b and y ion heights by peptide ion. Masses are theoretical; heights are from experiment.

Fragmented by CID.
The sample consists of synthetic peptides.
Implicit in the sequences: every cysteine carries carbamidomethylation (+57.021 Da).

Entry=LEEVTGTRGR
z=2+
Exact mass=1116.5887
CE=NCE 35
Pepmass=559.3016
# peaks
(175.119, 18) [y1]  (232.140, 52) [y2]  (243.134, 186) [b2]  (273.659, 13) [y5²⁺]  (324.183, 68) [y6²⁺]
(372.177, 170) [b3]  (373.717, 417) [y7²⁺]  (388.242, 18) [y3]  (438.238, 999) [y8²⁺]  (471.245, 47) [b4]
(472.246, 40) [b9²⁺]  (489.289, 19) [y4]  (502.760, 126) [y9²⁺]  (546.311, 87) [y5]  (572.293, 15) [b5]
(629.314, 18) [b6]  (647.358, 137) [y6]  (730.362, 33) [b7]  (746.427, 39) [y7]  (875.469, 35) [y8]
(886.463, 54) [b8]  (943.484, 56) [b9]  (1004.512, 3) [y9]

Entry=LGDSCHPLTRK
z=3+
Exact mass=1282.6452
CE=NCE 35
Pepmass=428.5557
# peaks
(147.113, 1) [y1]  (171.113, 44) [b2]  (259.176, 1) [y4²⁺]  (286.140, 19) [b3]  (303.214, 2) [y2]
(307.703, 82) [y5²⁺]  (335.634, 11) [b6²⁺]  (373.172, 5) [b4]  (376.232, 6) [y6²⁺]  (404.262, 9) [y3]
(440.703, 1) [b8²⁺]  (456.248, 30) [y7²⁺]  (491.227, 1) [b9²⁺]  (499.764, 108) [y8²⁺]  (517.346, 4) [y4]
(533.202, 1) [b5]  (557.277, 592) [y9²⁺]  (569.277, 3) [b10²⁺]  (585.788, 999) [y10²⁺]  (614.398, 24) [y5]
(670.261, 25) [b6]  (751.457, 2) [y6]  (767.314, 1) [b7]  (880.398, 1) [b8]  (911.488, 1) [y7]
(981.446, 1) [b9]  (998.520, 1) [y8]

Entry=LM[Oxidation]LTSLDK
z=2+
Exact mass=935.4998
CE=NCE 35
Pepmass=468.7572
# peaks
(147.113, 13) [y1]  (261.127, 263) [b2]  (262.140, 54) [y2]  (282.155, 1) [y5²⁺]  (338.697, 1) [y6²⁺]
(374.211, 80) [b3]  (375.224, 28) [y3]  (412.215, 54) [y7²⁺]  (462.256, 59) [y4]  (475.258, 7) [b4]
(562.291, 7) [b5]  (563.304, 255) [y5]  (676.388, 999) [y6]  (790.401, 34) [b7]  (823.423, 119) [y7]

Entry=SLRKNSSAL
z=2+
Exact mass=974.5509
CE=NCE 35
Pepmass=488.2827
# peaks
(201.123, 160) [b2]  (203.139, 148) [y2]  (243.163, 65) [b4²⁺]  (290.171, 29) [y3]  (300.185, 65) [b5²⁺]
(310.174, 10) [y6²⁺]  (343.701, 223) [b6²⁺]  (357.224, 321) [b3]  (377.203, 45) [y4]  (387.217, 420) [b7²⁺]
(388.225, 114) [y7²⁺]  (422.735, 999) [b8²⁺]  (444.767, 82) [y8²⁺]  (485.319, 6) [b4]  (599.362, 264) [b5]
(619.341, 89) [y6]  (686.394, 234) [b6]  (773.426, 175) [b7]  (775.442, 94) [y7]  (844.464, 121) [b8]
(888.526, 2) [y8]

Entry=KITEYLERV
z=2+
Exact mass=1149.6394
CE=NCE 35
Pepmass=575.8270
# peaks
(242.186, 76) [b2]  (258.661, 1) [y4²⁺]  (274.187, 67) [y2]  (340.192, 1) [y5²⁺]  (343.234, 29) [b3]
(403.230, 79) [y3]  (455.237, 21) [y7²⁺]  (472.277, 71) [b4]  (511.779, 7) [y8²⁺]  (516.314, 149) [y4]
(517.287, 355) [b8²⁺]  (635.340, 44) [b5]  (679.377, 316) [y5]  (748.424, 35) [b6]  (808.420, 146) [y6]
(877.467, 47) [b7]  (909.468, 999) [y7]  (1022.552, 430) [y8]  (1033.568, 6) [b8]